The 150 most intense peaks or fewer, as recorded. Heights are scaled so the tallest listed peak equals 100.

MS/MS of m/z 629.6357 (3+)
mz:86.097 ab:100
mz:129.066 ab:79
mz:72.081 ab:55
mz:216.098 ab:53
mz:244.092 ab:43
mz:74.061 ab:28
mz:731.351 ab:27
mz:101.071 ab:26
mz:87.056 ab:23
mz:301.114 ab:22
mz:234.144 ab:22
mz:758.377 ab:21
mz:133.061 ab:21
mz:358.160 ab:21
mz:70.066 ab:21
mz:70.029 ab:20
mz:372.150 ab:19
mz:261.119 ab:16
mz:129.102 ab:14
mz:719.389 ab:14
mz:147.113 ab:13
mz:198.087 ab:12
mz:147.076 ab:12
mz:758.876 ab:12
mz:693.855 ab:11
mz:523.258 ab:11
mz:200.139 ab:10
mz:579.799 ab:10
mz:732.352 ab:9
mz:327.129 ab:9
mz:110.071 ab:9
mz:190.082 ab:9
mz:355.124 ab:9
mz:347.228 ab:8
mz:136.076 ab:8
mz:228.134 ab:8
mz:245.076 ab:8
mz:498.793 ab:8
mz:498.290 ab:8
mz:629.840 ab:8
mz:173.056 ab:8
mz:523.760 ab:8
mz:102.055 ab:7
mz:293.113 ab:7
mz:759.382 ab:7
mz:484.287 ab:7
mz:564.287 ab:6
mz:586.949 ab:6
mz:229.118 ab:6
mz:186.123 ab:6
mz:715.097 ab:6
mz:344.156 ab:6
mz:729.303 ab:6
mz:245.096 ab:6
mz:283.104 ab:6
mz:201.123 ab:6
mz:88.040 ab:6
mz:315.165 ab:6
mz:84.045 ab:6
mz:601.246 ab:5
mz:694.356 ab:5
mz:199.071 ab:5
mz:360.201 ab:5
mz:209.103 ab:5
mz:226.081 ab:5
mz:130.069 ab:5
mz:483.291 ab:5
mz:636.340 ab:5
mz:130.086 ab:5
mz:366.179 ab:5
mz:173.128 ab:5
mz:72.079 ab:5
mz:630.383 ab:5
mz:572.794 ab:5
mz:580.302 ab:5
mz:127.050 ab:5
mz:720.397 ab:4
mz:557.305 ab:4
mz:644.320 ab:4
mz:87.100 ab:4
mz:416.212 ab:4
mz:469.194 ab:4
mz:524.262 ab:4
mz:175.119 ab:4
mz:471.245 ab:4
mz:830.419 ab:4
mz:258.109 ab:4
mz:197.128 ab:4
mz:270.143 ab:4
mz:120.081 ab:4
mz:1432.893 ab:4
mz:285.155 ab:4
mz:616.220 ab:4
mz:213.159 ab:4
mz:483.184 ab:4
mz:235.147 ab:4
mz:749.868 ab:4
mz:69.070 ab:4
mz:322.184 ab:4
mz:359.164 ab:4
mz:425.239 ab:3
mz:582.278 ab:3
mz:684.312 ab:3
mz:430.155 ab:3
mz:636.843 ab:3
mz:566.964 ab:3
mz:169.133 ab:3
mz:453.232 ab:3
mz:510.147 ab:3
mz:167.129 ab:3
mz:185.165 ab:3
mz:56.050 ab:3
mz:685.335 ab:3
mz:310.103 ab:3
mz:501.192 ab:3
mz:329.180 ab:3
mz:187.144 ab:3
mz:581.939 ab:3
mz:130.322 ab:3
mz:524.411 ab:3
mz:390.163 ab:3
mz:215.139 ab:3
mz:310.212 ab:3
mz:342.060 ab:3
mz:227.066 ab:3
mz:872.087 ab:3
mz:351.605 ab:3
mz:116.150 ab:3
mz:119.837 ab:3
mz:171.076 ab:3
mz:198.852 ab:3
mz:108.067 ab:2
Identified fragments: 147.113 (y1), 74.061 (y1++), 234.144 (y2), 347.228 (y3), 484.287 (y4), 644.320 (y5), 731.351 (y6), 366.179 (y6++), 830.419 (y7), 523.258 (y9++), 579.799 (y10++), 636.340 (y11++), 693.855 (y12++), 758.377 (y13++), 586.949 (y15+++), 129.066 (b2), 244.092 (b3), 372.150 (b4), 501.192 (b5), 616.220 (b6), 729.303 (b7), 129.102 (y1-H2O), 130.086 (y1-NH3), 685.335 (y12-NH3++), 749.868 (y13-NH3++), 226.081 (b3-H2O), 355.124 (b4-NH3), 483.184 (b5-H2O), 101.071 (a2), 216.098 (a3), 344.156 (a4), 173.056 (internal-GD), 173.128 (internal-LS-CO), 187.144 (internal-IT-CO), 197.128 (internal-IT-H2O), 201.123 (internal-LS), 215.139 (internal-IT), 227.066 (internal-ED-H2O), 229.118 (internal-DL), 245.076 (internal-ED), 258.109 (internal-QE), 301.114 (internal-GDQ), 315.165 (internal-TNV), 329.180 (internal-ITN), 358.160 (internal-EDL), 430.155 (internal-GDQE), 471.245 (internal-EDLI), 72.081 (imm(V)), 84.045 (imm(E-H2O)), 86.097 (imm(L/I)), 87.056 (imm(N)), 88.040 (imm(D)), 102.055 (imm(E)), 110.071 (imm(H)), 87.100 (imm(L/I) isotope), 130.069 (b2 isotope), 235.147 (y2 isotope), 245.096 (b3 isotope), 359.164 (internal-EDL isotope), 523.760 (y9++ isotope), 524.262 (y9++ 2nd isotope), 580.302 (y10++ isotope), 636.843 (y11++ isotope), 694.356 (y12++ isotope), 732.352 (y6 isotope), 758.876 (y13++ isotope), 759.382 (y13++ 2nd isotope)
Assignment: AGDQEDLITNVSC[Carbamidomethyl]HLSK (very high)
Monoisotopic mass: 1885.8840 Da | Matched intensity: 69% | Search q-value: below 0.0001 | Species: Cryptococcus neoformans | Measured neutral mass: 1885.885 Da | Order not shown by the fragments: A1-G2, T9-N10

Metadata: Sample: Cryptococcus neoformans VNI. Sample details: strain: clinical isolate 2807 (VNI); material: cytoplasmic protein extract of yeast cells; medium: minimal medium. The sample was digested using trypsin. Measurements were performed with Q Exactive HF as the instrument.